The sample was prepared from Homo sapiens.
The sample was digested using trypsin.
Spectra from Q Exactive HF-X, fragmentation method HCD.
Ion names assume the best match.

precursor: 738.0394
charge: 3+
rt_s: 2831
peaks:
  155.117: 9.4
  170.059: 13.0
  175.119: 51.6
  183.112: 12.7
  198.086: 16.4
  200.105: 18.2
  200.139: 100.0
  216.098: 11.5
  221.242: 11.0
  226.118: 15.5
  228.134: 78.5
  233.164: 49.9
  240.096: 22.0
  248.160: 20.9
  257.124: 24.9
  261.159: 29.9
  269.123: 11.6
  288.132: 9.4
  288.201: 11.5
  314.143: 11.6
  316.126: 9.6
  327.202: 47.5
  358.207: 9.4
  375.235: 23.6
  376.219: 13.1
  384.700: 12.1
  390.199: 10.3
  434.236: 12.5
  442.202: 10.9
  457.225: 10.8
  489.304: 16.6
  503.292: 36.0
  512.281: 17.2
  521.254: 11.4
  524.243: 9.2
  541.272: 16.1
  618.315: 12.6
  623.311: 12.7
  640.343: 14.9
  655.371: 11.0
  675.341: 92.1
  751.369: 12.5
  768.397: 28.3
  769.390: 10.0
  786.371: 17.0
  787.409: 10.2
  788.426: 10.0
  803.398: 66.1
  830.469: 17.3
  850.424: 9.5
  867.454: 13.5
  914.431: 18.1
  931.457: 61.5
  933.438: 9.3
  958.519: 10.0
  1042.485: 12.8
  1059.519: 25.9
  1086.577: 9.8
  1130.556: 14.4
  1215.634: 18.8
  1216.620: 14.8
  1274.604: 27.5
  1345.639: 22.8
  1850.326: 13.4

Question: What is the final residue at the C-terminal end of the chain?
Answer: That is arginine (R).

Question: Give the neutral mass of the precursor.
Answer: 2211.096 Da, which is the difference m/z − 1.00728 multiplied by 3.

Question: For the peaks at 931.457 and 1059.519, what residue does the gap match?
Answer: Gap of 128.062 observed, consistent with residue mass 128.059 for glutamine (Q).

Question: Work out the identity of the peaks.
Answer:
175.119 y1 +R
288.201 y2 +I
375.235 y3 +S
503.292 y4 +Q
618.315 y5 +D
675.341 y6 +G
803.398 y7 +Q
931.457 y8 +Q
1059.519 y9 +Q
1130.556 y10 +A
1274.604 y12 +GS
1345.639 y13 +A
228.134 b2 +NL
327.202 b3 +V
512.281 b5 +NA
640.343 b6 +Q
768.397 b7 +Q
358.207 y3-NH3
786.371 y7-NH3
914.431 y8-NH3
457.225 y8-H2O²⁺
1042.485 y9-NH3
521.254 y9-H2O²⁺
623.311 b6-NH3
751.369 b7-NH3
200.139 a2
198.086 QS-H2O internal
216.098 QS internal
257.124 QQ internal
314.143 NAQ internal
442.202 NAQQ internal

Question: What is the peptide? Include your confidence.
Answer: NLVNAQQVAGSAQQQGDQSIR, very high

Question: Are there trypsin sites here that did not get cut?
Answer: Missed sites: 0.

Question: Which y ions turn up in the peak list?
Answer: y1, y2, y3, y4, y5, y6, y7, y8, y9, y10, y12 and y13.

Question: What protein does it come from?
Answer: Terminal uridylyltransferase 4 (TUT4, Q5TAX3), residues 1393 to 1413.

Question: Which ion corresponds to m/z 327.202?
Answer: m/z 327.202 is assigned as b3, that is, the first 3 residues (NLV), charge 1+.